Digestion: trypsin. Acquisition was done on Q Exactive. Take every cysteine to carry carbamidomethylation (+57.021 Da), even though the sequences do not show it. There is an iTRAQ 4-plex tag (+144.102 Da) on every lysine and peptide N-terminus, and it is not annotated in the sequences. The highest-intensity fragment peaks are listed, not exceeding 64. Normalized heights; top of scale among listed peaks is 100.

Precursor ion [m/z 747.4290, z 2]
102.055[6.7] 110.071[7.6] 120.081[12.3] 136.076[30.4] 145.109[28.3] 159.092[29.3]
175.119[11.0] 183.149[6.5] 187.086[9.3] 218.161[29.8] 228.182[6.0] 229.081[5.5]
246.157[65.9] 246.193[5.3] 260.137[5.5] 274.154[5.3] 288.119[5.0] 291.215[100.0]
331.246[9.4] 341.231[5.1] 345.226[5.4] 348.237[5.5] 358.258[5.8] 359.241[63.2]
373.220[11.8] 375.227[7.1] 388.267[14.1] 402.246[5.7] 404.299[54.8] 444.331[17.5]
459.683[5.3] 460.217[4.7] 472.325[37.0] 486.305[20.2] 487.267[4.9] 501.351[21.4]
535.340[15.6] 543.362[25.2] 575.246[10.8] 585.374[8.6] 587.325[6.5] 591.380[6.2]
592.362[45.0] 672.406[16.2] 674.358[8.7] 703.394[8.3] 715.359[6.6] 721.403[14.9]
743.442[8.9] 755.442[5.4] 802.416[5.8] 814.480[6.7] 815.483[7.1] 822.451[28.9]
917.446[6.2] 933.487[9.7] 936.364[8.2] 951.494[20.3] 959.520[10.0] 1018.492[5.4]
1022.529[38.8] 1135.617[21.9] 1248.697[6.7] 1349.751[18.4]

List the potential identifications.
TILAETEGMLK 99%

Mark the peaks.
- 291.215: y1
- 246.157: b1
- 359.241: b2
- 404.299: y2
- 592.362: y4
- 1022.529: y8
- 472.325: b3
- 218.161: a1
- 822.451: y6
- 145.109: whole tag
- 543.362: b4
- 1135.617: y9
- 951.494: y7
- 444.331: a3
- 672.406: b5
- 535.340: y3
- 721.403: y5
- 959.520: b8
- 933.487: y7-18
- 331.246: a2
- 703.394: y5-18
- 102.055: E immonium
- 1248.697: y10
- 755.442: b6-18
- 341.231: b2-18
- 288.119: int TEG

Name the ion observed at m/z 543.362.
m/z 543.362, ion b4, the first 4 residues (TILA), charge 1+.

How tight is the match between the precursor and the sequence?
Computed m/z 747.4280, giving +1.3 ppm error.

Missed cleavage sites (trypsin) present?
None were missed.

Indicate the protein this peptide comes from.
Ribosome-binding protein 1 (Rrbp1, Q99PL5), residues 1332 to 1342.